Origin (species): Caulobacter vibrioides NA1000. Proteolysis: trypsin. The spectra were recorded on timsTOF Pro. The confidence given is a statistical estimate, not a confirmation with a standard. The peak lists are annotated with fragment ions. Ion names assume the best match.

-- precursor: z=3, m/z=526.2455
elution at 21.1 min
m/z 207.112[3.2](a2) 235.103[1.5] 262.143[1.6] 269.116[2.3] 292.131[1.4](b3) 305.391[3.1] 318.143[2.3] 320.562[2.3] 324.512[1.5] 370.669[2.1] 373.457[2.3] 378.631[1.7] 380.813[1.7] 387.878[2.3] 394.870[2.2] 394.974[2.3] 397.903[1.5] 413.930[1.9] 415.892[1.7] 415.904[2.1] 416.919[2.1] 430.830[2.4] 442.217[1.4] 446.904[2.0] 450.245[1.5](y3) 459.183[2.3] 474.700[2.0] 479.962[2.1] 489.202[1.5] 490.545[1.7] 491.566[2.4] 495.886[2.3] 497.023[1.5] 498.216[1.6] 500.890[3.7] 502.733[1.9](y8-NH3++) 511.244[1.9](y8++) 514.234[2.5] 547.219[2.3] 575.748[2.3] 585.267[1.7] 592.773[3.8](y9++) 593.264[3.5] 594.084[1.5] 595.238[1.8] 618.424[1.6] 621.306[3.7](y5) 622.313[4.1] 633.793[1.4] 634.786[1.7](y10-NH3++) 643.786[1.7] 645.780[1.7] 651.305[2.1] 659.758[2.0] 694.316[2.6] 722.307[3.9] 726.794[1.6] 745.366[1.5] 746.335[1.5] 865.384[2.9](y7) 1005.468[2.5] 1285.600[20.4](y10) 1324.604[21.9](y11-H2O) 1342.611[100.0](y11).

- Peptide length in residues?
  Number of residues: 13.

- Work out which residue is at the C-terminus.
  Arginine (R)

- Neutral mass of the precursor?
  In daltons, 1575.715, from (m/z − 1.00728) × 3.

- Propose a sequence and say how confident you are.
  - SFGTYRDENGFQR	very likely

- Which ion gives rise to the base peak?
  The peak at m/z 1342.611 belongs to y11, i.e. the last 11 residues (GTYRDENGFQR), charge 1+.

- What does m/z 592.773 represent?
  m/z 592.773 is y9++: the last 9 residues (YRDENGFQR), charge 2+.